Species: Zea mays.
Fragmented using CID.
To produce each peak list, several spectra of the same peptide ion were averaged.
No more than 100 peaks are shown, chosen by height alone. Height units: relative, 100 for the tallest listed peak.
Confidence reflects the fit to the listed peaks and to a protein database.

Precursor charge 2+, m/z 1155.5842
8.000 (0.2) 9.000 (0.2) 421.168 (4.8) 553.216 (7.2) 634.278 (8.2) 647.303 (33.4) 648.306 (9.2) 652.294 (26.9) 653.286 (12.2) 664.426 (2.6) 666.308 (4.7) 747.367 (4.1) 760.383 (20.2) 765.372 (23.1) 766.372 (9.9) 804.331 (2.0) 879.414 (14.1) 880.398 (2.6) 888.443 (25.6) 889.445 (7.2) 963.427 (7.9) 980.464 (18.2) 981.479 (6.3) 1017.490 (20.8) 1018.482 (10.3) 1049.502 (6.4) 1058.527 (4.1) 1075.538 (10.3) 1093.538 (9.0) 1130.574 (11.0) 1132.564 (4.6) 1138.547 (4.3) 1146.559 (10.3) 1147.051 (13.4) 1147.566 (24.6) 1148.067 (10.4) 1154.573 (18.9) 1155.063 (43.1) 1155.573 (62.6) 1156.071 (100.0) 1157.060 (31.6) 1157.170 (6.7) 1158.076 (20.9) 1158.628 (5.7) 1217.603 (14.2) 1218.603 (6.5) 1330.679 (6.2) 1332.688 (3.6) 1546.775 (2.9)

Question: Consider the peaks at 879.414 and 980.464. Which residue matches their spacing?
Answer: The observed gap, 101.050, agrees with the residue mass of threonine (T), 101.048.

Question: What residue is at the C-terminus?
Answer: R = arginine.

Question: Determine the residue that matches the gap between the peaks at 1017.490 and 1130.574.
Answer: The distance between the peaks is 113.084, which fits the residue mass of leucine or isoleucine (L/I), 113.084.

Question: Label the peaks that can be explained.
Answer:
647.303 y5
760.383 y6
888.443 y7
1017.490 y8
1130.574 y9
1217.603 y10
1330.679 y11
553.216 b4
652.294 b5
765.372 b6
879.414 b7
980.464 b8
1093.538 b9
634.278 b5-H2O
747.367 b6-H2O
963.427 b8-NH3
1075.538 b9-H2O
1146.559 precursor-H2O++
1155.573 precursor++
648.306 y5 iso1
766.372 b6 iso1
889.445 y7 iso1
981.479 b8 iso1
1018.482 y8 iso1
1147.051 precursor-H2O++ iso1
1147.566 precursor-H2O++ iso2
1148.067 precursor-H2O++ iso3
1156.071 precursor++ iso1
1218.603 y10 iso1

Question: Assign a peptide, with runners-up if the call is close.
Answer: EFFEVLNTLSLEQINEQTR, 99%

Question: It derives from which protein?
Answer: Protein SUPPRESSOR OF GENE SILENCING 3 homolog (SGS3, A1Y2B7), residues 174 to 192.

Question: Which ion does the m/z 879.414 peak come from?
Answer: The signal at m/z 879.414 is annotated b7: the first 7 residues (EFFEVLN), charge 1+.

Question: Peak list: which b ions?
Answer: b4, b5, b6, b7, b8 and b9.

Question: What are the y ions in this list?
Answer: y5, y6, y7, y8, y9, y10 and y11.